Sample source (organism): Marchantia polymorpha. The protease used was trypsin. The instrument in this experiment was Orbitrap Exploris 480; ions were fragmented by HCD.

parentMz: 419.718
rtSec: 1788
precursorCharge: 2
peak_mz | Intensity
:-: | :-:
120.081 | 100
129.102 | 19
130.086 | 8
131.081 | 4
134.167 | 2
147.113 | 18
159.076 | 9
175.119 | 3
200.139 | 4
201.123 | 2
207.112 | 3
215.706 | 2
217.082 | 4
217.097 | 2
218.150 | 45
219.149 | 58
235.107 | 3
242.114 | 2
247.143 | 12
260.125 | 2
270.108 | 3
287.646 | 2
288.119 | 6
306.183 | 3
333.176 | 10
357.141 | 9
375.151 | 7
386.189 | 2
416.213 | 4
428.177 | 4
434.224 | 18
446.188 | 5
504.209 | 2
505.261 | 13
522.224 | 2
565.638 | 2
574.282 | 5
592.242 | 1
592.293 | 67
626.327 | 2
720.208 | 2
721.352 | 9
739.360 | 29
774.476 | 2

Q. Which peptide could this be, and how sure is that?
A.
* VFSATDAK, 0.99

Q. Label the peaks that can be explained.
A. 147.113 -> y1, 218.150 -> y2, 333.176 -> y3, 434.224 -> y4, 505.261 -> y5, 592.293 -> y6, 739.360 -> y7, 247.143 -> b2, 129.102 -> y1-H2O, 130.086 -> y1-NH3, 200.139 -> y2-H2O, 201.123 -> y2-NH3, 416.213 -> y4-H2O, 574.282 -> y6-H2O, 287.646 -> y6-H2O++, 721.352 -> y7-H2O, 219.149 -> a2, 306.183 -> a3, 131.081 -> internal SA-CO, 159.076 -> internal SA, 207.112 -> internal FS-CO, 217.082 -> internal TD, 217.097 -> internal FS-H2O, 235.107 -> internal FS, 242.114 -> internal SAT-H2O, 260.125 -> internal SAT, 270.108 -> internal ATD-H2O, 288.119 -> internal ATD, 375.151 -> internal SATD, 120.081 -> imm(F)

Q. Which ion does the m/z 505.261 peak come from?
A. The ion y5 gives the peak at m/z 505.261; it corresponds to the last 5 residues (ATDAK), charge 1+.

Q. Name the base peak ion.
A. Identity of m/z 120.081: imm(F) - the immonium ion of phenylalanine.

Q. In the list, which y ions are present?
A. y1, y2, y3, y4, y5, y6 and y7.